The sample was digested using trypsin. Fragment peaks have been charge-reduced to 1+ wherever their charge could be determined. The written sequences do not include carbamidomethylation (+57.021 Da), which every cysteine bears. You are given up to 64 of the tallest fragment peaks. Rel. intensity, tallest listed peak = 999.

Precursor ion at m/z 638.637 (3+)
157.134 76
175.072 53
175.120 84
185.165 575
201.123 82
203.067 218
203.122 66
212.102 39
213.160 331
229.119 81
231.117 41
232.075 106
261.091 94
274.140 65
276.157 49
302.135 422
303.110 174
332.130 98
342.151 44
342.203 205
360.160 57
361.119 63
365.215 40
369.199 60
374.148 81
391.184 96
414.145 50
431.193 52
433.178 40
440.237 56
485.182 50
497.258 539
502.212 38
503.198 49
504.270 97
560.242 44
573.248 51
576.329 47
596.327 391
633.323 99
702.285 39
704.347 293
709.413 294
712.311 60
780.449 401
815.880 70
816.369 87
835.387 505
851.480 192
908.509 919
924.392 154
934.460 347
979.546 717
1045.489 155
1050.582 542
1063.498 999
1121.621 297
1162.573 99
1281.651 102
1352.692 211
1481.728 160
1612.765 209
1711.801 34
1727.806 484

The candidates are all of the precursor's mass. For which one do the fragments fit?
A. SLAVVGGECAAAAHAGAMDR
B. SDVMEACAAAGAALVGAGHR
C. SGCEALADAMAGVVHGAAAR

The peptide is SDVMEACAAAGAALVGAGHR (B).

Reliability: high
Assigned peaks:
175.072  a2
175.120  y1
185.165  internal-LV-28
203.067  b2
203.122  internal-VM-28
213.160  internal-LV
231.117  internal-VM
232.075  internal-AC
261.091  internal-ME
274.140  a3
302.135  b3
303.110  internal-ACA
332.130  internal-MEA
342.151  internal-VME-18
360.160  internal-VME
361.119  internal-EAC
369.199  y3
374.148  internal-ACAA
431.193  internal-VMEA
433.178  b4
440.237  y4
497.258  y5
596.327  y6
709.413  y7
780.449  y8
851.480  y9
908.509  y10
979.546  y11
1050.582  y12
1121.621  y13
1281.651  y14
1352.692  y15
1481.728  y16
1612.765  y17